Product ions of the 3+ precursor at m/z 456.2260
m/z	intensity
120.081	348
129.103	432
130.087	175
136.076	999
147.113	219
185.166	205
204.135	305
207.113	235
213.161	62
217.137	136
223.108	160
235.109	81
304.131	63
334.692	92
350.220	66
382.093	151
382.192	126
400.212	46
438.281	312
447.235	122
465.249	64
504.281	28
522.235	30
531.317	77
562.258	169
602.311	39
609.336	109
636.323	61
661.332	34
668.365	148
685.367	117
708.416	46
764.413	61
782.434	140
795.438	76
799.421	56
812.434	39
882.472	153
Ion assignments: 136.076 is imm(Y), 129.103 is y1-H2O, 120.081 is imm(F), 204.135 is y2, 207.113 is internal-SF-CO, 147.113 is y1, 130.087 is y1-NH3, 223.108 is a2, 882.472 is y8, 609.336 is y5, 235.109 is internal-SF, 795.438 is y7, 708.416 is y6, 602.311 is y11(2+)
Candidate: YSSFSSVNKYGK
Confidence: confident, 99%
Could also be: none found
Molecular formula: C62H91N15O20 | Calculated monoisotopic mass: 1365.6565 Da | Matched intensity: 58% | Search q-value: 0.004 | Observed mass: 1365.656 Da | Order not fixed by the main ion series: S2-F4, N8-Y10

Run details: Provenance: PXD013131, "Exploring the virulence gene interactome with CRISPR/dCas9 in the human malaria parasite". Organism of origin: Plasmodium falciparum 3D7. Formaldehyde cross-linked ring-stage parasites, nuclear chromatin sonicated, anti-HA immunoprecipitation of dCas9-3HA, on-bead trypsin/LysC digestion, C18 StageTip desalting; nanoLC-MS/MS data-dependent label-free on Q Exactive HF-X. Experimental condition: strain: 3D7. The enzyme used for digestion was trypsin. The fragmentation method was HCD, and the measurements were made on Q Exactive HF-X.